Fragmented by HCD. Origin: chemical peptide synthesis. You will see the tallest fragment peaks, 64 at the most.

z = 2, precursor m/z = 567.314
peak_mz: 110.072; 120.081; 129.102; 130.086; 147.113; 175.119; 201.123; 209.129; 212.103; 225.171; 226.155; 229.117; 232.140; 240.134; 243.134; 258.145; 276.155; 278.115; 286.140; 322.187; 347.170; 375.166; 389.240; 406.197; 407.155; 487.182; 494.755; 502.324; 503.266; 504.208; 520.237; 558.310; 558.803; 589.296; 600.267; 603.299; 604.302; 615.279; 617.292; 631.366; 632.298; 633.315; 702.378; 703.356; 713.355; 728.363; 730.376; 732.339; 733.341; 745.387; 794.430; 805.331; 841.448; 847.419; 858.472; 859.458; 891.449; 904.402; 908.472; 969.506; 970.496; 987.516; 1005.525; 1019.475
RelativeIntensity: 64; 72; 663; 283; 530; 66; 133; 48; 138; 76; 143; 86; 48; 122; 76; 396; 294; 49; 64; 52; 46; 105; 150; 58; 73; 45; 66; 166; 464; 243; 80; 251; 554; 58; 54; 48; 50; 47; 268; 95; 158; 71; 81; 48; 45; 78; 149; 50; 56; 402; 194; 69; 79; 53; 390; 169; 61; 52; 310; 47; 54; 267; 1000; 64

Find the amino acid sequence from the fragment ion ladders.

A neutral mass of 1132.613 Da follows from the precursor at m/z 567.314 with charge 2+.

y ladder as read from the C-terminus, with water plus a proton (19.018) as the base:
y1 147.113: +128.095 = K
y2 276.155: +129.042 = E
y3 389.240: +113.085 = L/I
y4 502.324: +113.084 = L/I
y5 631.366: +129.042 = E
y6 794.430: +163.064 = Y
y7 908.472: +114.042 = N
y8 1005.525: +97.053 = P
Last y -> MH+ (whole peptide): 128.10 = K

Beginning at a proton (1.007), read the b ions from the N-terminus:
b2 226.155: +225.148 = perhaps K + P (order unknown)
b4 503.266: +277.111 = perhaps N + Y (order unknown)
b5 632.298: +129.032 = E
b6 745.387: +113.089 = L/I
b7 858.472: +113.085 = L/I
b8 987.516: +129.044 = E
Remainder from the last b ion to MH+ minus water: 128.09 = K

Result: KPNYELLEK, 1132.613 Da (calculated). The mass differences alone cannot distinguish L from I.

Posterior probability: 0.99
Fragment assignments: y1-H2O 129.102 | y1-NH3 130.086 | y1 147.113 | b2-NH3 209.129 | int PN 212.103 | b2 226.155 | int EL 243.134 | y2-H2O 258.145 | y2 276.155 | int NY 278.115 | b3-H2O 322.187 | int PNY 375.166 | y3 389.240 | int YEL 406.197 | int NYE 407.155 | y8-NH3++ 494.755 | y4 502.324 | b4 503.266 | int PNYE 504.208 | int NYEL 520.237 | precursor-H2O++ 558.310 | precursor-NH3++ 558.803 | b5-NH3 615.279 | int PNYEL 617.292 | y5 631.366 | b5 632.298 | b6-NH3 728.363 | int PNYELL 730.376 | b6 745.387 | y6 794.430 | b7-NH3 841.448 | b7 858.472 | y7-NH3 891.449 | y7 908.472 | b8-H2O 969.506 | b8-NH3 970.496 | b8 987.516 | y8 1005.525